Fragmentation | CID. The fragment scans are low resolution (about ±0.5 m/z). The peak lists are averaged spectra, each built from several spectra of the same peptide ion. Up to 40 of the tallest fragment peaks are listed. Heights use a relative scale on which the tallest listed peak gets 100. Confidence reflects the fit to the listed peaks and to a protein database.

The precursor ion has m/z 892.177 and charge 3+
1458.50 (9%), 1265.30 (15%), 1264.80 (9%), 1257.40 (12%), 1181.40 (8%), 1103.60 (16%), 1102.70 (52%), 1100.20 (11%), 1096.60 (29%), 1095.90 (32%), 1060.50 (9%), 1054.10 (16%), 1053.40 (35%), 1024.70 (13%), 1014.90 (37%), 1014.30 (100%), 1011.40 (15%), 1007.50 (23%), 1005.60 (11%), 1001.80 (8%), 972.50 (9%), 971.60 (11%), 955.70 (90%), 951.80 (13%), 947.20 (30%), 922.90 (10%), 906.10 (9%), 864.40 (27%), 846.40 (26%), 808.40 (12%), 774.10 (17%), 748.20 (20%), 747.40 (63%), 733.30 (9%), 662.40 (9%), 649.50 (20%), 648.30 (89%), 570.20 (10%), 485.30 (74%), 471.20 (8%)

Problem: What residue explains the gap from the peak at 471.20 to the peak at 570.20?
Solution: Subtraction gives 99.00, which matches the residue mass of valine (V) (99.07).

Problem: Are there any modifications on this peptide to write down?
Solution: The answer is no.

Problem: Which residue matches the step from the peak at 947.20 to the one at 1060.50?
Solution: Gap 113.30: leucine or isoleucine (L/I), residue mass 113.08.

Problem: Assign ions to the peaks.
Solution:
485.30 → y4
648.30 → y5 +Y
747.40 → y6 +V
846.40 → y7 +V
947.20 → y8 +T
1060.50 → y9 +I
922.90 → y18²⁺
1024.70 → y20²⁺ +FG
1053.40 → y21²⁺ +G
1102.70 → y22²⁺ +V
471.20 → b5
570.20 → b6 +V
774.10 → b8 +GF
808.40 → b18²⁺
864.40 → b19²⁺ +I
1014.30 → b22²⁺ +TVV
1095.90 → b23²⁺ +Y
1264.80 → b26²⁺ +PQL
906.10 → b20-H2O²⁺
955.70 → b21-H2O²⁺

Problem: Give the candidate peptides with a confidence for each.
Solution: SNLGVVGFGGLVSSVAGLITVVYPQLK - high

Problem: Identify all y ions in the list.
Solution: y4, y5, y6, y7, y8, y9, y18, y20, y21 and y22.

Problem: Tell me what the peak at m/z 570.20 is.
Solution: The peak at m/z 570.20 is assigned to b6, which represents the first 6 residues (SNLGVV), charge 1+.

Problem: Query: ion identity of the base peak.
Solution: m/z 1014.30 = b22²⁺; the first 22 residues (SNLGVVGFGGLVSSVAGLITVV), charge 2+.

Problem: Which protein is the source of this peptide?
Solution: Peroxisomal membrane protein 11A (Pex11a, O70597), residues 216 to 242.